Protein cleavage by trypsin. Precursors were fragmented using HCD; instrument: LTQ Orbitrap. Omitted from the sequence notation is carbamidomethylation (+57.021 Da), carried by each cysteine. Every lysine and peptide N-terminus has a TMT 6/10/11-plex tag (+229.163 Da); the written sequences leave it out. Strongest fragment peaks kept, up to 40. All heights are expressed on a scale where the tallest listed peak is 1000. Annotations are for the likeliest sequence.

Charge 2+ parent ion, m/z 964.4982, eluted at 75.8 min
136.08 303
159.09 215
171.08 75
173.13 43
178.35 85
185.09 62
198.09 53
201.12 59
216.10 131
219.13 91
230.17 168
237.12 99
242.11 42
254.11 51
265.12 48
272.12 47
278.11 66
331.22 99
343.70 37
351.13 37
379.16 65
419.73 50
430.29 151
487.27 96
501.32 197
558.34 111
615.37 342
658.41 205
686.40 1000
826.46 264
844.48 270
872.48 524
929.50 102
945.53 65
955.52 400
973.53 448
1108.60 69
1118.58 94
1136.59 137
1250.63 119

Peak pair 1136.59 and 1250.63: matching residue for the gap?
Gap of 114.04 observed, consistent with residue mass 114.04 for asparagine (N).

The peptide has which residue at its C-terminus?
V, valine.

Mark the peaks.
136.08 Y immonium, 159.09 W immonium, 198.09 internal-NT-H2O, 201.12 y2-H2O, 216.10 internal-NT, 219.13 y2, 230.17 intact tag, 237.12 internal-TY-CO, 265.12 internal-TY, 278.11 internal-YN, 331.22 b1, 379.16 internal-TYN, 430.29 b2, 501.32 b3, 558.34 b4, 615.37 b5, 658.41 a6, 686.40 b6, 844.48 a7, 872.48 b7, 945.53 a8, 955.52 b8-H2O, 973.53 b8, 1108.60 a9, 1118.58 b9-H2O, 1136.59 b9, 1250.63 b10

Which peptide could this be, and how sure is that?
TVAGGAWTYNTTSAVTV
Confidence: 99%

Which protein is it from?
Large ribosomal subunit protein eL43 (RPL37A, P61513, Homo sapiens), residues 63 to 79; it is shared, with other genes numbering 1.

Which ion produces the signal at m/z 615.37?
The peak at m/z 615.37 is the ion b5, which here means the first 5 residues (TVAGG), charge 1+.